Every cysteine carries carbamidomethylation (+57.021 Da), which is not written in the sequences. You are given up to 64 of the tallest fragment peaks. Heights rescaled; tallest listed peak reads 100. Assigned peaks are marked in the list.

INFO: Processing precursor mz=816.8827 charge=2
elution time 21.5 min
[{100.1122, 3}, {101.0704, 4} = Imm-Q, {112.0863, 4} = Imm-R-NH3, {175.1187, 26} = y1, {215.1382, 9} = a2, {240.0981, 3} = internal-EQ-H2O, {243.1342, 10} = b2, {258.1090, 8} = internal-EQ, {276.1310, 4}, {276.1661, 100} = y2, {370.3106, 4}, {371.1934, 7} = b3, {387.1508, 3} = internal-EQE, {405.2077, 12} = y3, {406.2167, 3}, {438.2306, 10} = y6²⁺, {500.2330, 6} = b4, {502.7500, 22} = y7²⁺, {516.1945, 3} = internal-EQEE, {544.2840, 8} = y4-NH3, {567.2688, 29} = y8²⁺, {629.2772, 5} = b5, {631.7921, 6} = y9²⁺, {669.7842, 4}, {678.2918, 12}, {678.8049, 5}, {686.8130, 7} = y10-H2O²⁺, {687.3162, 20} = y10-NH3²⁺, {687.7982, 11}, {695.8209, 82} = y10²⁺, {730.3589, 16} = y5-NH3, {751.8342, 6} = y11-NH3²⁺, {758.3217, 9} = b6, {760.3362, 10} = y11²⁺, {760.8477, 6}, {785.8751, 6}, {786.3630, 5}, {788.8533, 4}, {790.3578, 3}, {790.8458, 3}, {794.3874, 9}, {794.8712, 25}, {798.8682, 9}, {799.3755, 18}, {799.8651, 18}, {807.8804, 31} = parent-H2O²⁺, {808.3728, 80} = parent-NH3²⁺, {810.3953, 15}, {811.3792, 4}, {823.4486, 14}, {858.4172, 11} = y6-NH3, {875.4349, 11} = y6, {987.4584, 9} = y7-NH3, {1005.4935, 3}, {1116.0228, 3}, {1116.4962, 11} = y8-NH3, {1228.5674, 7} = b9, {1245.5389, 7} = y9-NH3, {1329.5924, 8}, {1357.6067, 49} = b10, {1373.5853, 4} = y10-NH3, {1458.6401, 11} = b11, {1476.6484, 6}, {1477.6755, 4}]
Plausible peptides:
* LEQEEEQWRETR	almost certain
Mods: none
Calculated mass: 1631.7540 Da
Precursor error: -1.9 ppm
Bond coverage: 9 of 11
Neutral mass: 1631.751 Da

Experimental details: The sample: run type: standard. Peptide fragmentation: HCD. These are synthetic peptides, not a digest.